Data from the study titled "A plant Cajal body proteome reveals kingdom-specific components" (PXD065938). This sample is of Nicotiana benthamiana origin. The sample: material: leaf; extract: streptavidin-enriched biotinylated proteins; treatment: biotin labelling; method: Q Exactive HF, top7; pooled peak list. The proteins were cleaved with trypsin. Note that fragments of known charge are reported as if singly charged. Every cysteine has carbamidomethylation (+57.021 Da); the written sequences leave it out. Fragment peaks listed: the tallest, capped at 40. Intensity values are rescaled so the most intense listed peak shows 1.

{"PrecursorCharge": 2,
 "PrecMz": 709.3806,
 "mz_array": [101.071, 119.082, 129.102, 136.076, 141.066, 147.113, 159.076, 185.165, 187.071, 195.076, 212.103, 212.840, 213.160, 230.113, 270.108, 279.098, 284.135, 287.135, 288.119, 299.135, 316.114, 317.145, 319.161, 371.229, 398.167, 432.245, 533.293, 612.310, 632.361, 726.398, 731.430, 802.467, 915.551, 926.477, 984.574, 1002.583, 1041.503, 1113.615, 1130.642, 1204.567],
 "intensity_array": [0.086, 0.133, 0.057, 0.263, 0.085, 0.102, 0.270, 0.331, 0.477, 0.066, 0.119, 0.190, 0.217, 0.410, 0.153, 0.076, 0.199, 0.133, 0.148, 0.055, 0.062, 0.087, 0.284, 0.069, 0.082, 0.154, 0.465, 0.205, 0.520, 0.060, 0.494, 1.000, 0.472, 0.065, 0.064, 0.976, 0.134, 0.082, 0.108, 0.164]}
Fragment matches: 101.07 [imm. Q], 129.10 [y1-H2O], 147.11 [y1], 159.08 [a2], 187.07 [b2], 212.10 [internal TQ-H2O], 230.11 [internal TQ], 270.11 [b3-H2O], 288.12 [b3], 299.14 [internal TQS-H2O], 317.15 [internal TQS], 319.16 [y3], 371.23 [internal SLAV], 398.17 [b4-H2O], 432.25 [y4], 533.29 [y5], 632.36 [y6], 731.43 [y7], 802.47 [y8], 915.55 [y9], 984.57 [y10-H2O], 1002.58 [y10], 1113.62 [y11-NH3], 1130.64 [y11]
Ranked matches:
1. GETQSLAVVTLGDK (99%)
Chemical formula: C60H104N16O23; Theoretical neutral mass: 1416.7460 Da; Intensity explained: 74%; Cleavages seen: 11 of 13; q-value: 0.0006; Precursor neutral mass: 1416.747 Da